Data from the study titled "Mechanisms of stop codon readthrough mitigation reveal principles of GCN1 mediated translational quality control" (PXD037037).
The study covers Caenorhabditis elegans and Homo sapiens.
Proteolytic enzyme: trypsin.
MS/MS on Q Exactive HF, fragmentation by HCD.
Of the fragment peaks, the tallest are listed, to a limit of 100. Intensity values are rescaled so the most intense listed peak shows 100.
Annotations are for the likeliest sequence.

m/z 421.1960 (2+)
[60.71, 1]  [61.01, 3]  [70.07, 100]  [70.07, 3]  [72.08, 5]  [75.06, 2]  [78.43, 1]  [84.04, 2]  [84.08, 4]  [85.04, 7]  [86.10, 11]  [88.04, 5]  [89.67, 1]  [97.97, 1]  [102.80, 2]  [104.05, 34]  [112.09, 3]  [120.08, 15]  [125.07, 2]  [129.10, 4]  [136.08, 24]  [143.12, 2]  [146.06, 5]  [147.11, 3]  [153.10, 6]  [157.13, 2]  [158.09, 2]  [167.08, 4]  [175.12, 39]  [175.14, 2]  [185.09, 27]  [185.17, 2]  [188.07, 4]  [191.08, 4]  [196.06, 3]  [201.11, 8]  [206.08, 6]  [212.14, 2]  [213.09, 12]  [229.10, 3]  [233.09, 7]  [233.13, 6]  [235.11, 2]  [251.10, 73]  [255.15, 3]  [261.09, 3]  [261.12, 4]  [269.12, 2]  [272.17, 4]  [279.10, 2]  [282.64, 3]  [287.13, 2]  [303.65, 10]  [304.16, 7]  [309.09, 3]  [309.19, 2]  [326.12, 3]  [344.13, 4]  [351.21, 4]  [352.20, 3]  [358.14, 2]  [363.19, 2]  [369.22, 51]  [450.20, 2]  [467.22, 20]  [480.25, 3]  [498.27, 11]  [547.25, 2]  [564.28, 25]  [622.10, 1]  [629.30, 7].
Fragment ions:
mz,ion
175.12,y1 +R
272.17,y2 +P
369.22,y3 +P
498.27,y4 +E
629.30,y5 +M
213.09,b2 +DP
344.13,b3 +M
158.09,y1-NH3
255.15,y2-NH3
351.21,y3-H2O
352.20,y3-NH3
480.25,y4-H2O
326.12,b3-H2O
88.04,a1
185.09,a2
201.11,PM-CO internal
229.10,PM internal
233.09,ME-CO internal
261.09,ME internal
358.14,PME internal
70.07,immonium P
84.04,immonium E-H2O
104.05,immonium M
112.09,immonium R-NH3
Peptide: DPMEPPR (confidence 0.99)
Modified residues: none
Chemical formula: C35H56N10O12S
Precursor error: -3.0 ppm
Matched intensity: 53%
Bond coverage: 5 of 6
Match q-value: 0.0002
Source protein: SNW domain-containing protein 1 (SNW1, Q13573)
Position in protein: 205-211